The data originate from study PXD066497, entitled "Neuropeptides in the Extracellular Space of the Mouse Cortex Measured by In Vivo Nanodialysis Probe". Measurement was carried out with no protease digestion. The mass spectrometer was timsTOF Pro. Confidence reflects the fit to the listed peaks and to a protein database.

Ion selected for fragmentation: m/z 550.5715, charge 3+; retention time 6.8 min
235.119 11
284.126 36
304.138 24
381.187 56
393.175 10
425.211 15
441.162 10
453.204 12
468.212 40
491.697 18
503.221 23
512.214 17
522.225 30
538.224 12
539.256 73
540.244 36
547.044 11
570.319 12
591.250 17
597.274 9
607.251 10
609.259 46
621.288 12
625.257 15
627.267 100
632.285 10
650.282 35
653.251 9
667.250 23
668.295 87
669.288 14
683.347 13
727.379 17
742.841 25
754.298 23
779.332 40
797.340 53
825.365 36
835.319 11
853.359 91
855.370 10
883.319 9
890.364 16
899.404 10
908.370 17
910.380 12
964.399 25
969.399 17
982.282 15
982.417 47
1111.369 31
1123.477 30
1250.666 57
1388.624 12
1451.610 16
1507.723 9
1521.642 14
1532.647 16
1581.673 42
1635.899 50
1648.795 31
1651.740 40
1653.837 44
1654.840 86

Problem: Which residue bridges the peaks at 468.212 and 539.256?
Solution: The gap comes to 71.044. The residue that fits is alanine (A), residue mass 71.037.

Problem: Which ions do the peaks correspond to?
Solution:
ion	m/z
y3	381.187
y4	468.212
y5	539.256
y6	668.295
y7	797.340
y9 2+	512.214
b4	453.204
b5	540.244
b6	627.267
b8	853.359
b9	982.417
b9 2+	491.697
y6-H2O	650.282
y7-H2O	779.332
y8-H2O	908.370
y9-H2O 2+	503.221
y14-H2O	1532.647
b5-H2O	522.225
b6-H2O	609.259
b9-H2O	964.399
a4	425.211
a8	825.365
internal PH	235.119

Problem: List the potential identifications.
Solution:
  VSEHSSPEEEASPHQ (0.99)

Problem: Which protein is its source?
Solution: Protein phosphatase 1 regulatory subunit 1B (Ppp1r1b, Q60829), residues 41 to 55.

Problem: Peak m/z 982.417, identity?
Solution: The peak at m/z 982.417 comes from b9, that is, the first 9 residues (VSEHSSPEE), charge 1+.

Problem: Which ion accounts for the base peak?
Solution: The peak at m/z 627.267 is assigned to b6, which represents the first 6 residues (VSEHSS), charge 1+.

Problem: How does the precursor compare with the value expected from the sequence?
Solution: We calculate m/z 550.5728, so the error is -2.3 ppm.